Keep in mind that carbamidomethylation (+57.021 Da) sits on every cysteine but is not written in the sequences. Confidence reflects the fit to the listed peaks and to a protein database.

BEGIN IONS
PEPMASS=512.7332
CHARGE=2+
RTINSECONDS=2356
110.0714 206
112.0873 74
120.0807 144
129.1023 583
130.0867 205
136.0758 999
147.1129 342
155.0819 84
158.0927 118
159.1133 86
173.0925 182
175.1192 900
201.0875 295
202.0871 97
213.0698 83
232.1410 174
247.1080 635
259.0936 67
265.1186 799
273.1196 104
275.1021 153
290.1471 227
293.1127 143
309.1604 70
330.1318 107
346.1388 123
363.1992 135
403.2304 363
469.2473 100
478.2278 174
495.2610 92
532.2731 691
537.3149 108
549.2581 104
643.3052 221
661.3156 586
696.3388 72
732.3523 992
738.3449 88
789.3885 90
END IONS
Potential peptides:
#1 EYAEEIDR: 0.99
PTMs: none | Chemical formula: C43H65N11O18 | Error: +0.9 ppm | Share of listed intensity explained: 66% | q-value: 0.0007 | Protein: Kinesin motor domain-containing protein (A0A8R2LWA4) | Position in protein: 372-379 | Observed mass: 1023.452 Da
Fragment assignments: 175.1192: y1 | 290.1471: y2 | 403.2304: y3 | 532.2731: y4 | 661.3156: y5 | 732.3523: y6 | 293.1127: b2 | 158.0927: y1-NH3 | 273.1196: y2-NH3 | 643.3052: y5-H2O | 275.1021: b2-H2O | 346.1388: b3-H2O | 265.1186: a2 | 173.0925: int. AE-CO | 201.0875: int. AE | 259.0936: int. EE | 330.1318: int. AEE | 112.0873: R-NH3 immonium | 136.0758: Y immonium

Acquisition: organism=Bombyx mori. Sample conditions: material: whole animal; time: egg, freshly laid (white); stage: egg. The digest was prepared with trypsin. Mass spectrometer Orbitrap Exploris 480, fragmentation HCD.